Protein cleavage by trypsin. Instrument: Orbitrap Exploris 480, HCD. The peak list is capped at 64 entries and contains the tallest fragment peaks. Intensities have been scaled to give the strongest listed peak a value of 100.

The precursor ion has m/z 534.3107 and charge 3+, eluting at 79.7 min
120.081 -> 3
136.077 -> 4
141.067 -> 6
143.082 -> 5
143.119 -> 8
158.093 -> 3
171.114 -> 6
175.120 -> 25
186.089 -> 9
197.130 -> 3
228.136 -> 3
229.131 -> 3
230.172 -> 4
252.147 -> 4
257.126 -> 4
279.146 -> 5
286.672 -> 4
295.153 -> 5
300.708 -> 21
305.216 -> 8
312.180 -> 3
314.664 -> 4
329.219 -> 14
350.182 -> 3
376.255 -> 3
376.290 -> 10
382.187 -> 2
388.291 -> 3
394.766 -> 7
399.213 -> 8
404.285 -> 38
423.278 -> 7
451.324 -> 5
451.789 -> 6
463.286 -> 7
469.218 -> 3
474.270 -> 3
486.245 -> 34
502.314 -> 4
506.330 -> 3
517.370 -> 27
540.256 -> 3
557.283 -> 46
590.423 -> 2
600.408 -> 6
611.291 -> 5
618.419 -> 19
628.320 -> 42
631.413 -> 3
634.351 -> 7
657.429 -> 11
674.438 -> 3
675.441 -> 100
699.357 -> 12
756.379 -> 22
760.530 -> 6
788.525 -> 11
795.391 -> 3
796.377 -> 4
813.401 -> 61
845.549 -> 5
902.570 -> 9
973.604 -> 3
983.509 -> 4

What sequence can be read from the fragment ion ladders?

The precursor at m/z 534.3107, charge 3+, has a neutral mass of 1599.910 Da.

The y-ion series, read from the C-terminus, with a start of 19.018 (water plus a proton):
y1 175.120: +156.102 = R
y2 312.180: +137.060 = H
y3 399.213: +87.033 = S
y4 486.245: +87.032 = S
y5 557.283: +71.038 = A
y6 628.320: +71.037 = A
y7 699.357: +71.037 = A
y8 756.379: +57.022 = G
y9 813.401: +57.022 = G
y11 983.509: +170.108 = tentatively A + V, or G + L/I, order unknown
Step from the final y ion to the whole peptide (MH+): 617.41 = a gap, not read here

Series: b; read from: N-terminus; start: a proton (1.007):
b1 404.285: +403.278 = V with the terminal +304.21
b2 517.370: +113.085 = L/I
b3 618.419: +101.049 = T
b4 675.441: +57.022 = G
b5 788.525: +113.084 = L/I
b6 845.549: +57.024 = G
b7 902.570: +57.021 = G
b8 973.604: +71.034 = A

Matched to [TMTpro]-VLTGLGGAAASSHR, 1599.902 Da calc. The steps do not tell L from I, so the letters chosen there are not shown by the ladders.

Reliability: confident, 99%
Interpreted peaks:
b4	675.441
y9	813.401
y5	557.283
y6	628.320
b1	404.285
y4	486.245
b2	517.370
y1	175.120
y8	756.379
b3	618.419
y7	699.357
b5	788.525
b4-18	657.429
a1	376.290
b7	902.570
internal-GGA	186.089
y3	399.213
whole tag	305.216
internal-GL-28	143.119
internal-GL	171.114
b3-18	600.408
a5	760.530
b6	845.549
y2-17	295.153
internal-AA	143.082
y5^2+	279.146
y6-17	611.291
y11	983.509
y6^2+	314.664
y9-17	796.377
internal-GGAA	257.126
internal-GLG	228.136
y4-17	469.218
y5-17	540.256
y7^2+	350.182
y2	312.180
b8	973.604
y1-17	158.093
y9-18	795.391
a3	590.423
y3-17	382.187